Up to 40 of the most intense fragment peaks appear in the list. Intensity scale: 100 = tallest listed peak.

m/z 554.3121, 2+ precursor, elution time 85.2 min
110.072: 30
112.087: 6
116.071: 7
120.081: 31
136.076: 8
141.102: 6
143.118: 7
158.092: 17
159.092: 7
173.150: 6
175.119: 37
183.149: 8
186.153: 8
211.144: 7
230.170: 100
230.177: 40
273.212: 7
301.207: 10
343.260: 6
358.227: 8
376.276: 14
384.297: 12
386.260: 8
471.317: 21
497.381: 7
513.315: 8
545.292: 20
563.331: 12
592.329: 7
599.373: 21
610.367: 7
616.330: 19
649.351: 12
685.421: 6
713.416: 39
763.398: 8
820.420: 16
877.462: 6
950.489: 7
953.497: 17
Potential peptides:
  (+229.16)-WEAFGLR (near certain, 99%)
Modified residues: a TMT 6/10/11-plex tag on the N-terminus
Chemical formula: C50[13C]4H79N12[15N]O12
Theoretical neutral mass: 1106.6076 Da
Precursor mass error: +1.9 ppm
Explained intensity: 44%
From protein: Midasin (MDN1, Q9NU22)
Organism: Homo sapiens
Precursor neutral mass: 1106.610 Da
Order not fixed by the main ion series: W1-E2
Peak assignments: y_1 = 175.119, y_5 = 563.331, b_2 = 545.292, b_3 = 616.330, b_4 = 763.398, b_5 = 820.420, y_1-NH3 = 158.092, immonium R-NH3 = 112.087, immonium F = 120.081, immonium W = 159.092, intact tag = 230.170

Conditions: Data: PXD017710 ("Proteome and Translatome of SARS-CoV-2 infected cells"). The origin of the sample is Homo sapiens. Recorded for this sample: run type: fraction series; material: cells; fraction: 7. The protein sample was treated with trypsin for digestion. Instrument: Q Exactive HF, HCD.